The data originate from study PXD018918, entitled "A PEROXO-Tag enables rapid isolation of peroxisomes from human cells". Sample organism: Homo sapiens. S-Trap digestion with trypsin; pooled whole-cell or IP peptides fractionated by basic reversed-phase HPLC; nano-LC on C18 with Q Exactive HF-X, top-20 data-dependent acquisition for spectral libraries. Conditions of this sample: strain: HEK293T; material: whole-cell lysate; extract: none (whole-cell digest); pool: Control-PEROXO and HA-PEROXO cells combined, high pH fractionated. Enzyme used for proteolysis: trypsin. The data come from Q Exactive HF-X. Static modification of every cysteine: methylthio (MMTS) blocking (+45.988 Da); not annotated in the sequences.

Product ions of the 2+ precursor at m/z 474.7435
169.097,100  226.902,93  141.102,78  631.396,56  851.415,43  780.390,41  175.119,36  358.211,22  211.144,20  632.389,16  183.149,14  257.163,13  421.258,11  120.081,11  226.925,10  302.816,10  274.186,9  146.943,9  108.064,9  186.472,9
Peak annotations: 120.08 [immonium F]; 141.10 [a2]; 169.10 [b2]; 175.12 [y1]; 183.15 [PL-CO internal]; 211.14 [PL internal]; 257.16 [y2-NH3]; 274.19 [y2]; 358.21 [PLF internal]; 421.26 [y3]; 631.40 [y5]; 780.39 [y6]; 851.42 [y7]
Proposed peptide: PACPLFVR, probability 99%
PTMs: only the fixed ones | Precursor error: +0.3 ppm | Share of listed intensity explained: 74% | Cleavages seen: 6 of 7 | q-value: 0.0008 | Neutral mass: 947.472 Da | Residues the ladder does not order: P4-L5